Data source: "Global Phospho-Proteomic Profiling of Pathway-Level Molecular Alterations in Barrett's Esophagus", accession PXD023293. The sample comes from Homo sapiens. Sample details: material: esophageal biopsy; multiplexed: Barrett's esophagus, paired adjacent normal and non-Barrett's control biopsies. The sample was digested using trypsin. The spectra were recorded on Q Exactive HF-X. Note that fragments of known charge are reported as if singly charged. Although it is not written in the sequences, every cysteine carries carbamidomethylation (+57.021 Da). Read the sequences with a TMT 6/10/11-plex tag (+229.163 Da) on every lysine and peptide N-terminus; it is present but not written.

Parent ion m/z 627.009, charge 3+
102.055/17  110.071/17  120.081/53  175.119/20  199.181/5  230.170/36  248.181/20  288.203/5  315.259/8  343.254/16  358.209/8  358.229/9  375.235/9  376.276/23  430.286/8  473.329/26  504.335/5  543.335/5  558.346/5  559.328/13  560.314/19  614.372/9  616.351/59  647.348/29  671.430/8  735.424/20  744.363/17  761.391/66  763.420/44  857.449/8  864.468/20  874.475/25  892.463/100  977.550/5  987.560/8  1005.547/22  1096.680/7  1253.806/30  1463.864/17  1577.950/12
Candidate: ISEGFELLNSGQSIR
Match confidence: confident
Other possibilities: -
Molecular formula: C79[13C]4H136N21[15N]O27; Calculated monoisotopic mass: 1878.0050 Da; Backbone bonds with an ion: 13 of 14; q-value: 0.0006; From protein: All-trans-retinol dehydrogenase [NAD(+)] ADH7 (ADH7, P40394); Position in protein: 367-381; Residues whose order the peaks leave open: G11-Q12
Matched peaks: 175.119 y1, 288.203 y2, 375.235 y3, 560.314 y5, 647.348 y6, 761.391 y7, 874.475 y8, 987.560 y9, 343.254 b1, 430.286 b2, 559.328 b3, 616.351 b4, 763.420 b5, 892.463 b6, 1005.547 b7, 358.209 y3-NH3, 744.363 y7-NH3, 857.449 y8-NH3, 315.259 a1, 735.424 a5, 864.468 a6, 977.550 a7, 102.055 imm E, 120.081 imm F, 230.170 cleaved tag